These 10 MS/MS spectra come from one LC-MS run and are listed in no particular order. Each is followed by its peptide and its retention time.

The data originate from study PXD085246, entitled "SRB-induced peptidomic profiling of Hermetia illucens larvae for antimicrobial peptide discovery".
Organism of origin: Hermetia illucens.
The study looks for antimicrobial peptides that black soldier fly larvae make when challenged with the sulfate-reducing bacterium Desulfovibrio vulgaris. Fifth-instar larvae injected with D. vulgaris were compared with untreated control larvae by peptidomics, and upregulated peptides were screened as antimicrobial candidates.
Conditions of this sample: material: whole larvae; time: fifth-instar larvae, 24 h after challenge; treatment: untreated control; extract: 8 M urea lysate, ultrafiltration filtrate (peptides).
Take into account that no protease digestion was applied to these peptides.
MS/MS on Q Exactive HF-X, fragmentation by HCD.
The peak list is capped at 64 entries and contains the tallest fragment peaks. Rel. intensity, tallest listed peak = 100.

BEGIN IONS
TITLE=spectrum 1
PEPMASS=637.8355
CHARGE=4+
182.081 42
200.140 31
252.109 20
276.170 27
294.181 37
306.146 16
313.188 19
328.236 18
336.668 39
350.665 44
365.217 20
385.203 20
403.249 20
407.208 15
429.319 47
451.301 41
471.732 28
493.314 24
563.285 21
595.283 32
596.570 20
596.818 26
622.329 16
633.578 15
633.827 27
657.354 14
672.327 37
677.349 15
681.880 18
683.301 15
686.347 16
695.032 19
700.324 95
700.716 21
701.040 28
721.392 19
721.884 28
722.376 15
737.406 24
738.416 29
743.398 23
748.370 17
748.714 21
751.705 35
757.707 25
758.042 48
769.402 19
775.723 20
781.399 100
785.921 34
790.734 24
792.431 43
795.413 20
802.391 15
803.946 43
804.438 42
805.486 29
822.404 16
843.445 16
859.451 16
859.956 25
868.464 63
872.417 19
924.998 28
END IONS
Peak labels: 276.170 y2-H2O; 294.181 y2; 313.188 internal PSK; 328.236 internal KKA; 350.665 b5++; 365.217 y3; 403.249 y7++; 407.208 b6++; 471.732 b7++; 493.314 y4; 633.578 p-NH3++++; 633.827 p-NH3++++ 13C; 672.327 a5; 681.880 y12++; 683.301 b5-NH3; 700.324 b5; 700.716 y18+++; 738.416 y13++; 743.398 y19+++; 748.370 b12-H2O++; 792.431 y20+++; 795.413 y14-NH3++; 803.946 y14++; 805.486 y7; 859.451 y15-H2O++; 859.956 y15-NH3++; 868.464 y15++; 872.417 b14++; 924.998 y16++
Peptide call: (ac)-MFKNHLEMIGRNETPSKKAKF
Posterior probability: 0.99
Competing matches: n/a
Recorded at 37.5 min

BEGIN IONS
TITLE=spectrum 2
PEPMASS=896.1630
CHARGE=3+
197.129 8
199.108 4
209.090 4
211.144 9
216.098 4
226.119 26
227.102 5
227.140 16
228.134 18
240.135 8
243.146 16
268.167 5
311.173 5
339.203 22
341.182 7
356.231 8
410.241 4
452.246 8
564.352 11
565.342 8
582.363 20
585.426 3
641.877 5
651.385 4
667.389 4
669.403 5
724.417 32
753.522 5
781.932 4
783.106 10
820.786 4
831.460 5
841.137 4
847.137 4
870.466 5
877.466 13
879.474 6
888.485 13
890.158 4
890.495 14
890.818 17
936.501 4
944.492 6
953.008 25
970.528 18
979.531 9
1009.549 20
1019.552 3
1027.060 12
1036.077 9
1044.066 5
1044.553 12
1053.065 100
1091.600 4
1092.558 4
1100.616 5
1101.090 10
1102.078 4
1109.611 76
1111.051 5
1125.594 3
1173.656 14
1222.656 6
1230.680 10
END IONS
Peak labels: 227.140 b2; 228.134 internal LN; 243.146 internal NK; 341.182 b3; 356.231 internal LNK; 564.352 b5-H2O; 565.342 b5-NH3; 582.363 b5; 651.385 b6-H2O; 724.417 y12++; 781.932 y13++; 820.786 y21+++; 831.460 y14++; 879.474 y7; 888.485 y15++; 890.158 p-H2O+++; 890.495 p-NH3+++; 944.492 y16-NH3++; 953.008 y16++; 1009.549 y17++; 1044.066 y18-H2O++; 1044.553 y18-NH3++; 1053.065 y18++; 1101.090 y19-NH3++; 1109.611 y19++; 1173.656 y20++; 1230.680 y21++
Peptide call: (ac)-ALNKLSIENVDLNGKRVLMRVDF
Posterior probability: 0.99
Competing matches: n/a
Recorded at 68.8 min

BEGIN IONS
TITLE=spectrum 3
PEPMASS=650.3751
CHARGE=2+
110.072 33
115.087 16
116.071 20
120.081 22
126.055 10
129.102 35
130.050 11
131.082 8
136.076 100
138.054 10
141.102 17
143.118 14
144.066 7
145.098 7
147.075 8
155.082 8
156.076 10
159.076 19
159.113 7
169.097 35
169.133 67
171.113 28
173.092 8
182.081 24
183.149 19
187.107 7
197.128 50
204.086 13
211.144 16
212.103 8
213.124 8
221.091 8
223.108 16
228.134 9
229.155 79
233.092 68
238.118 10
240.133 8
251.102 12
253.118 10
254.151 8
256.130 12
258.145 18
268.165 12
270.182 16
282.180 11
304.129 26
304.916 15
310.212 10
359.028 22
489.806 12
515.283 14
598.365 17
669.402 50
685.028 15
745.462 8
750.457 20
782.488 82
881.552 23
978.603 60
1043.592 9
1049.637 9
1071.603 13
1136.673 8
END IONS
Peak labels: 131.082 internal SA-CO; 136.076 Imm-Y; 141.102 internal AP-CO; 159.076 internal SA; 169.097 internal AP; 169.133 internal PV-CO; 197.128 internal PV; 211.144 y2-H2O; 223.108 a2; 229.155 y2; 233.092 b2-H2O; 238.118 internal SAP-H2O; 240.133 internal AAP; 251.102 b2; 256.130 internal SAP; 268.165 internal APV; 282.180 y3-H2O; 304.129 b3-H2O; 310.212 internal PVL; 489.806 y10++; 598.365 y6; 669.402 y7; 782.488 y8; 881.552 y9; 978.603 y10; 1043.592 a11; 1049.637 y11; 1071.603 b11; 1136.673 y12
Peptide call: YSAPVLAARAAPL
Posterior probability: 0.99
Competing matches: n/a
Recorded at 56.0 min

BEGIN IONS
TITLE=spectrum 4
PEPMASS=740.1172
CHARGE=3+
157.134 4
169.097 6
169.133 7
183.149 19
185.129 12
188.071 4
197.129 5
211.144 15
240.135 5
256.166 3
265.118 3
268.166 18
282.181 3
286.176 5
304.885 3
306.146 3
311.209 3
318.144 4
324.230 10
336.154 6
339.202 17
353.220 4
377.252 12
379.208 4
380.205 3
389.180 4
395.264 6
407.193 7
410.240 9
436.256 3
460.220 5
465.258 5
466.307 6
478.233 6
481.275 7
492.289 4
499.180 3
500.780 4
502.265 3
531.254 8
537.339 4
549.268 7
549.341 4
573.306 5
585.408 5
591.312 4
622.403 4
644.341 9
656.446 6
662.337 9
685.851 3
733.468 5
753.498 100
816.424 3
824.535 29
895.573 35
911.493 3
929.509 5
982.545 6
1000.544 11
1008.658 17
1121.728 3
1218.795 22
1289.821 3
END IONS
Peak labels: 157.134 a2; 169.097 internal AP; 169.133 internal PV-CO; 183.149 internal PI-CO; 185.129 b2; 197.129 internal PV; 211.144 internal PI; 240.135 internal AAP; 256.166 internal LAA; 265.118 internal TY; 268.166 b3-H2O; 282.181 internal API; 286.176 b3; 306.146 internal YAA; 318.144 internal ATY-H2O; 324.230 internal PIL; 336.154 internal ATY; 339.202 internal AAPV; 353.220 internal AAPI; 377.252 y7++; 395.264 internal APIL; 407.193 internal ATYA; 436.256 internal PVAAP; 502.265 b5-H2O; 549.341 internal PVAAPI; 573.306 b6-H2O; 585.408 y5; 591.312 b6; 622.403 internal PAARLL; 644.341 b7-H2O; 656.446 y6; 753.498 y7; 824.535 y8; 895.573 y9; 911.493 b10-H2O; 929.509 b10; 982.545 b11-H2O; 1000.544 b11; 1008.658 y10; 1218.795 y12; 1289.821 y13
Peptide call: IATYAAAPVAAPILAAPAARLLL
Posterior probability: 0.99
Competing matches: n/a
Recorded at 82.0 min

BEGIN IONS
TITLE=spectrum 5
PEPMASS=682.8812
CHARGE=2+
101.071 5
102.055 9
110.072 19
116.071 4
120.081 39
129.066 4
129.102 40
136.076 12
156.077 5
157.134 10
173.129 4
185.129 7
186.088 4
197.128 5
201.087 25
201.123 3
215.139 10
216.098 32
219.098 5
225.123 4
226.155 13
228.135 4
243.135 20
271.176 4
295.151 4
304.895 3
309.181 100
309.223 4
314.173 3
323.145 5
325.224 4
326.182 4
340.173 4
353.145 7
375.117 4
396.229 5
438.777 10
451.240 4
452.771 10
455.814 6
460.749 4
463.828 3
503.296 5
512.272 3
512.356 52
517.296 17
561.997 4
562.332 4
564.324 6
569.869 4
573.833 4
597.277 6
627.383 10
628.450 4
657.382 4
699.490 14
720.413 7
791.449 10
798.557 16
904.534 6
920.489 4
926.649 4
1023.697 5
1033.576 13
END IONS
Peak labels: 101.071 a2; 102.055 Imm-E; 110.072 Imm-H; 129.066 b2; 186.088 b3; 201.087 y2-H2O; 219.098 y2; 228.135 internal GVA; 295.151 a4; 314.173 y3-H2O; 323.145 b4; 396.229 b9++; 451.240 b5; 452.771 b10++; 517.296 b11++; 564.324 b6; 573.833 b12++; 720.413 b8; 791.449 b9; 904.534 b10; 1033.576 b11
Peptide call: AGGHKIGVALELEA
Posterior probability: 0.99
Competing matches: n/a
Recorded at 43.9 min

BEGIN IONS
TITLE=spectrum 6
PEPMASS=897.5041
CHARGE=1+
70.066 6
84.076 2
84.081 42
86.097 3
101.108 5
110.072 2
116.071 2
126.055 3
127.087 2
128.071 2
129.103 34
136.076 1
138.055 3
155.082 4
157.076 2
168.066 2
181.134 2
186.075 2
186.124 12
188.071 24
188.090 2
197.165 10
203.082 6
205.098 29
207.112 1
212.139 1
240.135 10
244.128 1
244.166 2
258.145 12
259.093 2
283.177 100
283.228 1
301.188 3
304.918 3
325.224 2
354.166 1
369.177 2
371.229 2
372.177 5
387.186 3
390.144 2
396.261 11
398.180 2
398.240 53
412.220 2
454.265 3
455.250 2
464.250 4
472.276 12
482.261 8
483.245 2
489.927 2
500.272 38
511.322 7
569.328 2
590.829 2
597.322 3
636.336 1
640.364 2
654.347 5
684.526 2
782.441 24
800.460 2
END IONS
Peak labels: 70.066 Imm-P; 84.081 Imm-K-NH3; 86.097 Imm-L/I; 101.108 a1; 116.071 y1; 244.166 y2; 258.145 b2; 283.177 y3-H2O; 301.188 y3; 354.166 internal EEL-H2O; 372.177 internal EEL; 387.186 b3; 396.261 internal LPGK; 398.240 y4; 472.276 a4; 482.261 b4-H2O; 483.245 b4-NH3; 500.272 b4; 511.322 y5; 569.328 a5; 597.322 b5; 636.336 b6-H2O; 640.364 y6; 654.347 b6; 782.441 b7
Peptide call: KEELPGKP
Posterior probability: 0.99
Competing matches: n/a
Recorded at 11.5 min

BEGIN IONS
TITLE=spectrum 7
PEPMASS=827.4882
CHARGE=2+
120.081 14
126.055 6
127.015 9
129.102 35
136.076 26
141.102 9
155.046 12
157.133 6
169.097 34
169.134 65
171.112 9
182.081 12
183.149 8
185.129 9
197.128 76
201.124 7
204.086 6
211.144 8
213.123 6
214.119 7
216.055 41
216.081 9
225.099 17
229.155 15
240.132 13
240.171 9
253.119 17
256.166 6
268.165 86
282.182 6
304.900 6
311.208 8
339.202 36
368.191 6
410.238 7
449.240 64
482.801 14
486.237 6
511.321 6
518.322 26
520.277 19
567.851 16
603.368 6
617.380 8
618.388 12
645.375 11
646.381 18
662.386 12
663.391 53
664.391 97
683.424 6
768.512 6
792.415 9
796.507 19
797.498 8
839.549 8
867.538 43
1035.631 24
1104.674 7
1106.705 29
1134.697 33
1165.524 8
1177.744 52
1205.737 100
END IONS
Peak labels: 136.076 Imm-Y; 157.133 a2; 182.081 y1; 185.129 b2; 240.132 internal APA; 253.119 y2; 256.166 b3; 268.165 internal PAV; 282.182 internal IAP; 339.202 internal APAV; 449.240 y4; 482.801 b10++; 518.322 b11++; 520.277 y5; 567.851 b12++; 603.368 b13++; 683.424 b7; 768.512 a8; 796.507 b8; 839.549 a9; 867.538 b9; 1035.631 b11; 1106.705 a12; 1134.697 b12; 1177.744 a13; 1205.737 b13
Peptide call: IAAVRTAIAPAVAPVAY
Posterior probability: 0.99
Competing matches: n/a
Recorded at 62.6 min

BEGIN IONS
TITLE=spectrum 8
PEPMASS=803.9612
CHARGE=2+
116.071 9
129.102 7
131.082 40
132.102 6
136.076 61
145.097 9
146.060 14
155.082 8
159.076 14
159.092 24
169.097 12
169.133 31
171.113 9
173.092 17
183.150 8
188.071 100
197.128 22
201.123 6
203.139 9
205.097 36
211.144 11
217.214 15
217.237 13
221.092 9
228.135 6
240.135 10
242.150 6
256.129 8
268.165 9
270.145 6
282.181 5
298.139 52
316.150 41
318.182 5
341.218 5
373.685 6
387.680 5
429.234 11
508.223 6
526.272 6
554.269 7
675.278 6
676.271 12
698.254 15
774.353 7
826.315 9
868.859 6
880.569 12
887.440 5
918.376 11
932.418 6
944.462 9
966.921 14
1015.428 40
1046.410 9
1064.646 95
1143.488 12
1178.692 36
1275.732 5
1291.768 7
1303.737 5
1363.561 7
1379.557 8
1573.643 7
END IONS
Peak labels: 132.102 y1; 203.139 y2; 298.139 b3-H2O; 316.150 b3; 341.218 internal LLN; 429.234 b4; 880.569 y8; 1064.646 y10; 1178.692 y11; 1291.768 y12; 1303.737 b12
Peptide call: DSLLNPSPRLPITAI
Posterior probability: 0.99
Competing matches: n/a
Recorded at 73.2 min

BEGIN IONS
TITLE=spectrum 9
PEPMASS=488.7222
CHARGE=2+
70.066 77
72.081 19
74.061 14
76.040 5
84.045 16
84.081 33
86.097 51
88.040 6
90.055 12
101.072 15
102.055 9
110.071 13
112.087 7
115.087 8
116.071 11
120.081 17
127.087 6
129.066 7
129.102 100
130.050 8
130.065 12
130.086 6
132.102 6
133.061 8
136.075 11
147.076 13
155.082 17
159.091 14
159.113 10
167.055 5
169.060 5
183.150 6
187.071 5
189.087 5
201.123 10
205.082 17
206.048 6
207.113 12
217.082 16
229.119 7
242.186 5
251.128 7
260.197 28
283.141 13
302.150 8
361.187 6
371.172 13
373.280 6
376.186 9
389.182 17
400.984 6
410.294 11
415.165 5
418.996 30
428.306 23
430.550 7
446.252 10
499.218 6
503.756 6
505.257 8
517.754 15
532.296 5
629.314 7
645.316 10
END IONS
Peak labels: 70.066 Imm-P; 74.061 Imm-T; 84.045 Imm-Q-NH3; 88.040 Imm-D; 90.055 y1; 101.072 Imm-Q; 120.081 Imm-F; 127.087 a2; 155.082 b2; 187.071 y2-H2O; 205.082 y2; 283.141 internal PGQ; 302.150 b3; 361.187 a4; 371.172 b4-H2O; 389.182 b4; 499.218 internal PGQTD
Peptide call: PGFSPGQTDA
Posterior probability: 0.99
Competing matches: n/a
Recorded at 28.5 min

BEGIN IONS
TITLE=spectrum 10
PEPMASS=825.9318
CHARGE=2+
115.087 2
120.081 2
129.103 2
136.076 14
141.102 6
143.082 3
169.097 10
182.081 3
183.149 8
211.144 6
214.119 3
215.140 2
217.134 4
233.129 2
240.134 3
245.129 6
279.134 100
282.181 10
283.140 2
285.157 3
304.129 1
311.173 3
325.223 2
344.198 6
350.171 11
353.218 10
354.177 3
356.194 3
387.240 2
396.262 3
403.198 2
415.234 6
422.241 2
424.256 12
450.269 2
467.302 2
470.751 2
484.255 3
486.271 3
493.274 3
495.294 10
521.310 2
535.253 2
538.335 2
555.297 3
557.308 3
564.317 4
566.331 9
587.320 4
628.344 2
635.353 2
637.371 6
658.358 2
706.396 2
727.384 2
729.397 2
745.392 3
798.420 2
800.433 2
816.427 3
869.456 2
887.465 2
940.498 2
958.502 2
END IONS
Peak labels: 115.087 a2; 120.081 Imm-F; 136.076 Imm-Y; 141.102 internal AP-CO; 143.082 b2; 169.097 internal AP; 182.081 y1; 183.149 internal PI-CO; 211.144 internal PI; 214.119 b3; 217.134 internal PF-CO; 240.134 internal AAP; 245.129 internal PF; 279.134 y2; 282.181 internal API; 311.173 b4; 344.198 internal PFV; 350.171 y3; 353.218 internal AAPI; 396.262 a5; 403.198 internal SAPF; 415.234 internal APFV; 424.256 b5; 467.302 a6; 495.294 b6; 538.335 a7; 566.331 b7; 587.320 internal PIAAAY; 637.371 b8; 800.433 b9; 869.456 b10-H2O; 887.465 b10; 940.498 b11-H2O; 958.502 b11
Peptide call: AAAPIAAAYSAPFVAPY
Posterior probability: 0.99
Competing matches: n/a
Recorded at 73.7 min